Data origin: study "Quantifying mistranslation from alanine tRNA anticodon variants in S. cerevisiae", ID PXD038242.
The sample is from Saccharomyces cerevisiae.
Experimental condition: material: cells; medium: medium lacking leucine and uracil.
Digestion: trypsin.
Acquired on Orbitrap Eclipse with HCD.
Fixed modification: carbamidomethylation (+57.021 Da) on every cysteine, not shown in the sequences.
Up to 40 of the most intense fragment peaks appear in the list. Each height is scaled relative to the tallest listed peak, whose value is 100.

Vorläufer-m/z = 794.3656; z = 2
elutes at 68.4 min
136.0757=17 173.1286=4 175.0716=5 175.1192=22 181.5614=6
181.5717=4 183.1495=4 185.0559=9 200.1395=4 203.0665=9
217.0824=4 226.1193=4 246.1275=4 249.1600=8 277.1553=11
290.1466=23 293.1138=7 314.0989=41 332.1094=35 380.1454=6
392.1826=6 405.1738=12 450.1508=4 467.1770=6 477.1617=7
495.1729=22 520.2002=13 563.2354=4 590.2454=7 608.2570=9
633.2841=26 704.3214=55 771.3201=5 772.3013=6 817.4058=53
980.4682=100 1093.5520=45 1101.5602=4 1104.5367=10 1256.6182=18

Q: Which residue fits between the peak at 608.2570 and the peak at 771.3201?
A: The spacing of 163.0631 matches tyrosine (Y), whose residue mass is 163.0633.

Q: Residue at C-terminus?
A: Arginine, i.e. R.

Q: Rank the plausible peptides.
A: DSEYLYLALDDDR
How sure: 99%

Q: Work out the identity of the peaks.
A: 136.0757 immonium Y; 175.0716 a2; 175.1192 y1; 185.0559 b2-18; 203.0665 b2; 217.0824 int. SE; 249.1600 int. YL-28; 277.1553 int. YL; 290.1466 y2; 293.1138 int. EY; 314.0989 b3-18; 332.1094 b3; 380.1454 int. SEY; 405.1738 y3; 467.1770 a4; 477.1617 b4-18; 495.1729 b4; 520.2002 y4; 590.2454 b5-18; 608.2570 b5; 633.2841 y5; 704.3214 y6; 771.3201 b6; 817.4058 y7; 980.4682 y8; 1093.5520 y9; 1256.6182 y10

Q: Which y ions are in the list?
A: y1, y2, y3, y4, y5, y6, y7, y8, y9 and y10.

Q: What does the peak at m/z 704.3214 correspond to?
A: m/z 704.3214 is identified as y6, representing the last 6 residues (ALDDDR), charge 1+.

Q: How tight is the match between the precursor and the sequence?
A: Computed m/z 794.3623, giving +4.2 ppm error.